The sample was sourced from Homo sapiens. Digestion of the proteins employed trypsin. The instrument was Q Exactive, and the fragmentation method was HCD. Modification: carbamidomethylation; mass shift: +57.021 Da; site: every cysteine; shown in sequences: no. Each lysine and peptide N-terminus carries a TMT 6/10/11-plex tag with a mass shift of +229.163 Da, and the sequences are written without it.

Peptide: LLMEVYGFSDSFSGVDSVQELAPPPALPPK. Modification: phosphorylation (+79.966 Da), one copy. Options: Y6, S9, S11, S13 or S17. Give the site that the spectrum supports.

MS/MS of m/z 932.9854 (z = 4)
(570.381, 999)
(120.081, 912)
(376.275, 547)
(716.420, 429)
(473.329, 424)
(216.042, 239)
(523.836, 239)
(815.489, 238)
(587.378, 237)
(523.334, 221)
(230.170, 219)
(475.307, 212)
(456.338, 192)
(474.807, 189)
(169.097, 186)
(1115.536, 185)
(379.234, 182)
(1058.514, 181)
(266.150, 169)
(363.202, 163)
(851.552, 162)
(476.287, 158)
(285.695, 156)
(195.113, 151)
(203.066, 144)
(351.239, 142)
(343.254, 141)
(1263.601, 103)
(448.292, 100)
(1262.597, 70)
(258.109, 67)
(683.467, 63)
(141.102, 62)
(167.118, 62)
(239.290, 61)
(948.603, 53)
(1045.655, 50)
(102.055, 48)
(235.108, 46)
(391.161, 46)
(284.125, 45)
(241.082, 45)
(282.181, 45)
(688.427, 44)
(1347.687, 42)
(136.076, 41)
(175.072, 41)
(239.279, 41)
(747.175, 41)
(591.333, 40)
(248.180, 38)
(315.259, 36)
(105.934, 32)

Localized to Y6: LLMEVY[+79.9663]GFSDSFSGVDSVQELAPPPALPPK. Y6 accounts for b6 at 1058.514, b7 at 1115.536 and b8 at 1262.597, which S9 cannot do. Judged by b6 at 1058.514, b7 at 1115.536 and b8 at 1262.597, the fit is to Y6 and not to S11. Putting the modification on Y6 matches b6 at 1058.514, b7 at 1115.536 and b8 at 1262.597; putting it on S13 does not.

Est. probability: 0.99
Peak annotations: y1 +K = 376.275, y2 +P = 473.329, y3 +P = 570.381, y3^2 = 285.695, y4 +L = 683.467, y6 +PA = 851.552, y7 +P = 948.603, y7^2 = 474.807, y8 +P = 1045.655, y8^2 = 523.334, b1 +L = 343.254, b2 +L = 456.338, b3 +M = 587.378, b4 +E = 716.420, b5 +V = 815.489, b6 +Y[+79.9663] = 1058.514, b7 +G = 1115.536, b8 +F = 1262.597, a1 = 315.259, a4 = 688.427, AP-CO internal = 141.102, PP-CO internal = 167.118, AP internal = 169.097, SD-CO internal = 175.072, PP internal = 195.113, SD internal = 203.066, FS internal = 235.108, QE internal = 258.109, APP internal = 266.150, LAP internal = 282.181, APPP internal = 363.202, LAPP internal = 379.234, PPPAL internal = 476.287, imm E = 102.055, imm F = 120.081, imm Y = 136.076, imm Y(ph) = 216.042, tag ion = 230.170, y7^2 13C = 475.307, y8^2 13C = 523.836, b8 13C = 1263.601